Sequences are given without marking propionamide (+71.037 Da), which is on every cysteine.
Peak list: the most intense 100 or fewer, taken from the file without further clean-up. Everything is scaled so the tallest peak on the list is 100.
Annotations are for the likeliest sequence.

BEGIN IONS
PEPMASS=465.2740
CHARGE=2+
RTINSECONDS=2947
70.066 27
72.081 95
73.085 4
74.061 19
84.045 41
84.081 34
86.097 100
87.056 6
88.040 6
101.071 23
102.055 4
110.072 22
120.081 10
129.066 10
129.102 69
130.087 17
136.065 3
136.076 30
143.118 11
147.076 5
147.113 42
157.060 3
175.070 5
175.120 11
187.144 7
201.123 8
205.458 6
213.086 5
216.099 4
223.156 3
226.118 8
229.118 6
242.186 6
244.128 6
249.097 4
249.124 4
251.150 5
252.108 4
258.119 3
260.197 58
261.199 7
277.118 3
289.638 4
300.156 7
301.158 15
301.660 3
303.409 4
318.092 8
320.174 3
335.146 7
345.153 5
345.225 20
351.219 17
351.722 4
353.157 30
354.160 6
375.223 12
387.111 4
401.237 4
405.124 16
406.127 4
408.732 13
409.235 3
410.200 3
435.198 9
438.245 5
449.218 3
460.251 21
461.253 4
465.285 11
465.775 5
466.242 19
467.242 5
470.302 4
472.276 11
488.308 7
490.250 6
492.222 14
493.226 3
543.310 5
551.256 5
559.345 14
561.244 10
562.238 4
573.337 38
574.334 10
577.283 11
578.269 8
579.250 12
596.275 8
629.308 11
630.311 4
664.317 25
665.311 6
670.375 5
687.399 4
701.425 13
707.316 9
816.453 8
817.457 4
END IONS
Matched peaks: 175.12 [y1] | 345.23 [y3] | 460.25 [y4] | 573.34 [y5] | 701.43 [y6] | 351.22 [y6 2+] | 816.45 [y7] | 408.73 [y7 2+] | 229.12 [b2] | 470.30 [b4] | 201.12 [a2] | 84.08 [immonium K-NH3] | 86.10 [immonium L/I] | 88.04 [immonium D] | 351.72 [y6 2+ iso1] | 409.24 [y7 2+ iso1] | 461.25 [y4 iso1] | 817.46 [y7 iso1]
Best match: LDKLDGLR (prob. 0.99)
Modified residues: none | Formula: C40H72N12O13 | Calculated monoisotopic mass: 928.5342 Da | Bond coverage: 6 of 7 | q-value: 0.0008 | Source protein: YLP motif-containing protein 1 (YLPM1, P49750) | Residues: 2054-2061 | Protein's organism: Homo sapiens | Order taken from the database: G6-L7

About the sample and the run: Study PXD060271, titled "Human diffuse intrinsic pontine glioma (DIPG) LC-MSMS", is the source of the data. Taxonomy: Homo sapiens. enzyme=trypsin. Instrument = Q Exactive HF; fragmentation = HCD.